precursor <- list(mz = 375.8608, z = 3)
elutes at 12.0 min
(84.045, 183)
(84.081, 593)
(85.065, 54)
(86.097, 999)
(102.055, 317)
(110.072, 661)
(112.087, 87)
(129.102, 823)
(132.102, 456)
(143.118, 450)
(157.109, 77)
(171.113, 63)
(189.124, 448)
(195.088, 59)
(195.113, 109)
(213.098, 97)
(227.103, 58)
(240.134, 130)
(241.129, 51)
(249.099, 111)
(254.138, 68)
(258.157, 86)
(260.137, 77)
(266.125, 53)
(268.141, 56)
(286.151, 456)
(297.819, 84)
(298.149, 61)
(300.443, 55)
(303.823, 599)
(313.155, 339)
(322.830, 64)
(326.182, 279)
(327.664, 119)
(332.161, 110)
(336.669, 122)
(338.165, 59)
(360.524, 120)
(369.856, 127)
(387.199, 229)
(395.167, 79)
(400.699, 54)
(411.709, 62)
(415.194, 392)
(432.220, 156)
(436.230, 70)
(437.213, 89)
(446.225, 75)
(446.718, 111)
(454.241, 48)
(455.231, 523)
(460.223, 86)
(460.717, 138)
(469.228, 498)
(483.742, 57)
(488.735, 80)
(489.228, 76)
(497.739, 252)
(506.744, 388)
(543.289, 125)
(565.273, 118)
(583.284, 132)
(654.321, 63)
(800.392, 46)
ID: REEKEQHGL (confidence 0.99)
Modified residues: none
Calculated monoisotopic mass: 1124.5574 Da
Mass error: +2.8 ppm
Backbone bonds with an ion: 7 of 8
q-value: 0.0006
Protein match: Early endosome antigen 1 (EEA1, Q15075)
Residues: 402-410
Precursor neutral mass: 1124.561 Da
Order taken from the database: R1-E2
Peak labels:
86.097,imm L/I
110.072,imm H
84.081,imm K-NH3
469.228,b7++
132.102,y1
286.151,b2
189.124,y2
415.194,b3
102.055,imm E
326.182,y3
497.739,b8++
387.199,a3
84.045,imm E-H2O
460.717,b7-NH3++
583.284,y5
369.856,precursor-H2O+++
543.289,b4
336.669,b5++
327.664,b5-H2O++
565.273,y5-H2O
437.213,y4-NH3
112.087,imm R-NH3
460.223,b7-H2O++
258.157,a2
488.735,b8-H2O++
395.167,internal-EQH
489.228,b8-NH3++
436.230,y4-H2O
171.113,y2-H2O
654.321,b5-H2O
411.709,y7-H2O++
195.088,internal-HG
268.141,b2-H2O
400.699,b6++
266.125,internal-QH
454.241,y4
800.392,b6

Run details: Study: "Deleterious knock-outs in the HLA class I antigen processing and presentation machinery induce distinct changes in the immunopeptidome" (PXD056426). The material is from Homo sapiens. The sample: strain: HAP1; material: cultured cells; extract: HLA class I immunopeptides (W6/32 immunoprecipitation). The peptides went into the measurement without being digested by a protease. Instrument: Q Exactive HF, HCD.